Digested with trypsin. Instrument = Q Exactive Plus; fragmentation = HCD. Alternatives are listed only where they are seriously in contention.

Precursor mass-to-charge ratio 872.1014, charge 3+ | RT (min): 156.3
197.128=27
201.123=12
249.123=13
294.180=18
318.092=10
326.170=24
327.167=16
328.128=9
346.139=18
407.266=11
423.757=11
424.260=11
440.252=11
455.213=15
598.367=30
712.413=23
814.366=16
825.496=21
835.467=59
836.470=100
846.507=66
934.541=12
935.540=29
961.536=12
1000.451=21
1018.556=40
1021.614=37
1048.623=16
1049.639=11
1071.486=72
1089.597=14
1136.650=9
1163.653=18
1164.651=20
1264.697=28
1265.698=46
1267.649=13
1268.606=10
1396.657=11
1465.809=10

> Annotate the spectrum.
y2 +FK 294.18
y3 +L 407.27
y7 846.51
y7++ 423.76
y8 +D 961.54
y9 +G 1018.56
y10 +A 1089.60
b3 +DSD 318.09
b7 814.37
b8 +W 1000.45
b9 +A 1071.49
b12 +PVE 1396.66
int(PVE) 326.17
int(PTQ) 327.17
int(PTQI) 440.25
int(PVEE) 455.21
y7++ isotope 424.26

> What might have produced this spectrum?
DSDVFLHWAPVEEAGDPTQILFK (confidence 0.99)

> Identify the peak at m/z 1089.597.
m/z 1089.597 is labelled y10, which refers to the last 10 residues (AGDPTQILFK), charge 1+.

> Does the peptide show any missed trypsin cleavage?
No, none.